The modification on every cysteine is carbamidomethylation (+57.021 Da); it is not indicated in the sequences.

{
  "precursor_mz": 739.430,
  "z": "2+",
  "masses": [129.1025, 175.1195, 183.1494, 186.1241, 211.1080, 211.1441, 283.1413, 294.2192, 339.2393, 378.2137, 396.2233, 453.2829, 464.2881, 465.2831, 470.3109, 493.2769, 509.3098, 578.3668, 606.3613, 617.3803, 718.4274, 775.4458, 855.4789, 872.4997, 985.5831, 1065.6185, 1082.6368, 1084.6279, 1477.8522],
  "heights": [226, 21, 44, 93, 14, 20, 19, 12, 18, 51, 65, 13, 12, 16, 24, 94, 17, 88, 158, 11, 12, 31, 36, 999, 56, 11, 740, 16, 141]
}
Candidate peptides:
1. LN(-nh3)GKPIPGTFPVVR - 70%
Peak labels:
| m/z | ion |
|---|---|
| 175.1195 | y1 |
| 470.3109 | y4 |
| 617.3803 | y5 |
| 718.4274 | y6 |
| 775.4458 | y7 |
| 872.4997 | y8 |
| 985.5831 | y9 |
| 1082.6368 | y10 |
| 211.1080 | b2 |
| 396.2233 | b4 |
| 493.2769 | b5 |
| 606.3613 | b6 |
| 453.2829 | y4-NH3 |
| 855.4789 | y8-NH3 |
| 1065.6185 | y10-NH3 |
| 378.2137 | b4-H2O |
| 465.2831 | a5 |
| 578.3668 | a6 |
| 1477.8522 | prec |
| 183.1494 | int PI-CO |
| 186.1241 | int GK |
| 211.1441 | int PI |
| 283.1413 | int N(-nh3)GK |
| 339.2393 | int KPI |

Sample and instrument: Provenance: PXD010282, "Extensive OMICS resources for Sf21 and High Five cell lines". Species listed for the study: Spodoptera frugiperda and Trichoplusia ni. Conditions of this sample: strain: High Five; material: cells; extract: tryptic peptides, high pH reversed-phase prefractionated; method: MaxQuant Andromeda peak list, HCD FTMS. The protease used was trypsin. Charge deconvolution was applied to those fragments whose charge was readable.